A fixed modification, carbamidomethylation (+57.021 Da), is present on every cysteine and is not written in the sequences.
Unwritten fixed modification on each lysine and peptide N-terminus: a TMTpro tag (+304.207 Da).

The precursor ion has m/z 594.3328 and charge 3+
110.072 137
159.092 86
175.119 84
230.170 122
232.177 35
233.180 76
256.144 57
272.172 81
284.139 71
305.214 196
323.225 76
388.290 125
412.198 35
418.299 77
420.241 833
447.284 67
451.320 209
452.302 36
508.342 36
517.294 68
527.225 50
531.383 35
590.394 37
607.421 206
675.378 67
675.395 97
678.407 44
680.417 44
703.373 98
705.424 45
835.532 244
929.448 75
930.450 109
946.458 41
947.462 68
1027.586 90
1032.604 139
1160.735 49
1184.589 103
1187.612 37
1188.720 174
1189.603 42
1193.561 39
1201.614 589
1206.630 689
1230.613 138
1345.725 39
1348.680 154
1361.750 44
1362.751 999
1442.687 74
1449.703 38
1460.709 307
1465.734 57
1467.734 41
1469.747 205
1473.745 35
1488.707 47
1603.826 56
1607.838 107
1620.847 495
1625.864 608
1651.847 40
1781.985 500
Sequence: DPWQDLDRK
Probability: 99%
Lower-ranked matches: n/a
Modified residues: only the fixed ones
Chemical formula: C67[13C]14H127N17[15N]4O23
Error: +0.1 ppm
Cleavages seen: 6 of 8
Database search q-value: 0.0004
Protein match: Eukaryotic translation initiation factor 4B (EIF4B, A0A9F2R388)
Residues: 569-577
Organism: Python bivittatus
Neutral mass: 1779.977 Da
Identified fragments: immonium W (159.092); intact tag (305.214); int. PWQ (412.198); b1 (420.241); y1 (451.320); b2 (517.294); int. PWQD (527.225); y2-NH3 (590.394); y2 (607.421); a3 (675.378); b3 (703.373); y3-NH3 (705.424); y4 (835.532); b5 (946.458); y8 (1361.750)

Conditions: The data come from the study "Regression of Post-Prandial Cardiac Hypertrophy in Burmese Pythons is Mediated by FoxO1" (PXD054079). Species: Python bivittatus. Sample conditions: material: heart ventricle tissue; mixed: pooled feeding timepoints (TMT multiplex). Protease for the digest: trypsin. The spectra were recorded on Q Exactive HF-X. Note that fragments of known charge are reported as if singly charged.